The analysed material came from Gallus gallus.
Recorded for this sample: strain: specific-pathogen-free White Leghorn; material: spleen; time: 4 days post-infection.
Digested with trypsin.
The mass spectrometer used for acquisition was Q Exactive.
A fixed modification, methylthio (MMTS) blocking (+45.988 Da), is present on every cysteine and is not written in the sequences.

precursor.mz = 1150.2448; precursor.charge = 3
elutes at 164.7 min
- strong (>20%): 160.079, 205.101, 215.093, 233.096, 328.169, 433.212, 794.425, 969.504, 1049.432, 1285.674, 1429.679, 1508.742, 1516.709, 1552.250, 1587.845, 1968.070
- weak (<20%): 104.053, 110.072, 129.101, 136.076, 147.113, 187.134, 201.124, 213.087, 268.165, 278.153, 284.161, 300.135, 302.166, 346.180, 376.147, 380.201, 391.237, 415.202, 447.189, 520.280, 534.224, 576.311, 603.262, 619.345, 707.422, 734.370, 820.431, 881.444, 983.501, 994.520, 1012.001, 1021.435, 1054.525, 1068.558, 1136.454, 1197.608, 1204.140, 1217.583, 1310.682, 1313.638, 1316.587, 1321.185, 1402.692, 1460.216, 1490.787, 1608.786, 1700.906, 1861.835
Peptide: MTISPDYAYGSTGHPGIIPPNATLIFDVELMK, probability 99%
PTMs: none; Formula: C157H242N36O47S2; Calculated mass: 3447.7095 Da; Precursor error: +0.9 ppm; Intensity explained: 65%; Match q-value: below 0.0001; Measured neutral mass: 3447.713 Da; Stretches of unproven order: M1-T2, D6-Y7, G10-H14, P15-I17, P20-L24
Peak annotations:
immonium M: 104.053
immonium H: 110.072
y1-H2O: 129.101
immonium Y: 136.076
y1: 147.113
internal IS: 201.124
a2: 205.101
internal PD: 213.087
b2: 233.096
internal PGI: 268.165
y2: 278.153
b3-H2O: 328.169
b3: 346.180
internal PDY: 376.147
y3: 391.237
b4-H2O: 415.202
b4: 433.212
internal PDYA: 447.189
y4: 520.280
y5: 619.345
y6: 734.370
y14²⁺: 794.425
y7: 881.444
y8: 994.520
y23²⁺: 1204.140
y24²⁺: 1285.674
y25²⁺: 1321.185
y27²⁺: 1460.216
y13: 1490.787
y28²⁺: 1508.742
y29²⁺: 1552.250
y14: 1587.845
y15: 1700.906
y18: 1968.070